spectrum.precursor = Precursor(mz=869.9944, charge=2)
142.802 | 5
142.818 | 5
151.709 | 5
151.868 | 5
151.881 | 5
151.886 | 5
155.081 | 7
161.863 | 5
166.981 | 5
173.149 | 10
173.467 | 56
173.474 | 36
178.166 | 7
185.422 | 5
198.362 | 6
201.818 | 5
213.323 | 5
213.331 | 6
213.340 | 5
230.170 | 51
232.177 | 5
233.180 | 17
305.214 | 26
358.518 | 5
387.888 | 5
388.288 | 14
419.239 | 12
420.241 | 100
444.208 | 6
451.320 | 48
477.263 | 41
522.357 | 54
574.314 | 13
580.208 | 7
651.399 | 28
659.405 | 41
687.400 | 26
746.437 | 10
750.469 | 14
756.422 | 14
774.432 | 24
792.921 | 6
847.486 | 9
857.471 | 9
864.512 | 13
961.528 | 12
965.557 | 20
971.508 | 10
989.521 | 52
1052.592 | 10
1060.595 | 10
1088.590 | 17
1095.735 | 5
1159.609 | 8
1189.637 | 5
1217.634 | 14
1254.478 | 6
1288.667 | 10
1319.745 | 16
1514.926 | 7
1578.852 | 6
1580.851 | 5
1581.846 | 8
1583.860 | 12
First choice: (itraq8)-DGPLSTNVEAK(itraq8)
ID confidence: 99%
Modified residues: an iTRAQ 8-plex tag on the N-terminus and an iTRAQ 8-plex tag on K11; Elemental formula: C61[13C]14H127N19[15N]2O25; Monoisotopic mass: 1737.9722 Da; Mass error: +1.2 ppm; Matched intensity: 65%; Neutral mass: 1737.974 Da; Order taken from the database: none
Peaks accounted for: 155.081 -> int GP, 305.214 -> tag ion, 420.241 -> b1, 444.208 -> int TNVE, 451.320 -> y1, 477.263 -> b2, 522.357 -> y2, 574.314 -> b3, 651.399 -> y3, 659.405 -> a4, 687.400 -> b4, 746.437 -> a5, 750.469 -> y4, 756.422 -> b5-H2O, 774.432 -> b5, 847.486 -> y5-NH3, 857.471 -> b6-H2O, 864.512 -> y5, 961.528 -> a7, 965.557 -> y6, 971.508 -> b7-H2O, 989.521 -> b7, 1052.592 -> y7, 1060.595 -> a8, 1088.590 -> b8, 1189.637 -> a9, 1217.634 -> b9, 1288.667 -> b10, 1319.745 -> y10

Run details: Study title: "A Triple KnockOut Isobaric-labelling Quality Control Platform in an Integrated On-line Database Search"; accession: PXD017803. Species: Saccharomyces cerevisiae. The digestion used trypsin. Which fragmentation method? HCD.